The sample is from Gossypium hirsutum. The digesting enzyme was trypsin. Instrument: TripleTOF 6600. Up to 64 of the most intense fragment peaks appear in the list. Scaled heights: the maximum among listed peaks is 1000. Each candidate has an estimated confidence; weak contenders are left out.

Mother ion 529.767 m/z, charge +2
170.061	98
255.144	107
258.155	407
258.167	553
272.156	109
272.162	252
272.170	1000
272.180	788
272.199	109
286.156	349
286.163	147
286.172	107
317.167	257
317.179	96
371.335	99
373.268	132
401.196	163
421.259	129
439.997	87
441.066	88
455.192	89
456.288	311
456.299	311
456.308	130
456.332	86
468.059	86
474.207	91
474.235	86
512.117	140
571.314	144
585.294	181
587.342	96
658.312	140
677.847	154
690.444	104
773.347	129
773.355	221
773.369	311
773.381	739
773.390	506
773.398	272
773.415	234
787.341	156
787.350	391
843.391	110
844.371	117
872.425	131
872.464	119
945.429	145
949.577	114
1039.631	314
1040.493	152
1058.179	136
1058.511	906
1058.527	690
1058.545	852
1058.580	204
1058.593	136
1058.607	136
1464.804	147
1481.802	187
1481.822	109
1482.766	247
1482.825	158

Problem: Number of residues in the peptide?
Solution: 9 amino acid residues.

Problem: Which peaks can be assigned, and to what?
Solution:
272.17  y2 +PR
474.24  y4 +SD
773.38  y7 +DAL
872.46  y8 +V
286.16  b2 +WV
585.29  b5 +DAL
787.35  b7 +SD
255.14  y2-NH3
258.16  a2
1058.53  p
272.16  int. ALS

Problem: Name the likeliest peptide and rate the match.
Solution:
1) WVDALSDPR [0.95]

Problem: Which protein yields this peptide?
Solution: Catalase isozyme 1 (CAT1, P17598), residues 450 to 458; number of other genes with the same peptide: 1.

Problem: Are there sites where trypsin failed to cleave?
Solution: No site was missed.